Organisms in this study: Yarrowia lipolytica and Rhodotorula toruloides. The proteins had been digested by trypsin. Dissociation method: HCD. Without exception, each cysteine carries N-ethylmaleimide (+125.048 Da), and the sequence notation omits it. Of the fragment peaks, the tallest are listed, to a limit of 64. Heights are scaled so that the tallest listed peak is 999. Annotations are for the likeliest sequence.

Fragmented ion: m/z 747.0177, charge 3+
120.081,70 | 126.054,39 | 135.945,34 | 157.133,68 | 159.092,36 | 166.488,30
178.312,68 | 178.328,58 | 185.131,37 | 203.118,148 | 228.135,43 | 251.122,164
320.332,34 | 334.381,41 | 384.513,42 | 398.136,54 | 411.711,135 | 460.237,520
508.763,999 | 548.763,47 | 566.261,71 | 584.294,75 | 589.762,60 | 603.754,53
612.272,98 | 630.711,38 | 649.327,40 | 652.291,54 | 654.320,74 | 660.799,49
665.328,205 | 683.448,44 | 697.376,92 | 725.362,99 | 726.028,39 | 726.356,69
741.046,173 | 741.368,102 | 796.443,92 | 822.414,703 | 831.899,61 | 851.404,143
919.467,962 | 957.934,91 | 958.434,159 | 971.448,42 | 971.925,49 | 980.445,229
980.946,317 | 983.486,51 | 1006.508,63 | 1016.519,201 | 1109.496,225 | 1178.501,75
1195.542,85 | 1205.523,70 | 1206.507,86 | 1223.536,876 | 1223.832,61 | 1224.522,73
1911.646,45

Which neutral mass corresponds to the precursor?
2238.031 Da, obtained as 3 × (m/z − 1.00728).

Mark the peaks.
mz,ion
654.320,y6
725.362,y7 +A
822.414,y8 +P
411.711,y8²⁺
919.467,y9 +P
460.237,y9²⁺
1016.519,y10 +P
508.763,y10²⁺
185.131,b2 +AL
566.261,b5 +EN[Deamidated]H
665.328,b6 +V
851.404,b7 +W
980.445,b8 +E
1109.496,b9 +E
1223.536,b10 +N
612.272,b10²⁺
660.799,b11²⁺ +P
1205.523,b10-H2O
1206.507,b10-NH3
603.754,b10-NH3²⁺
652.291,b11-NH3²⁺
157.133,a2
1195.542,a10
159.092,immonium W

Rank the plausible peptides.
{"ALEN[Deamidated]HVWEENPPPAGSATYR": 0.95}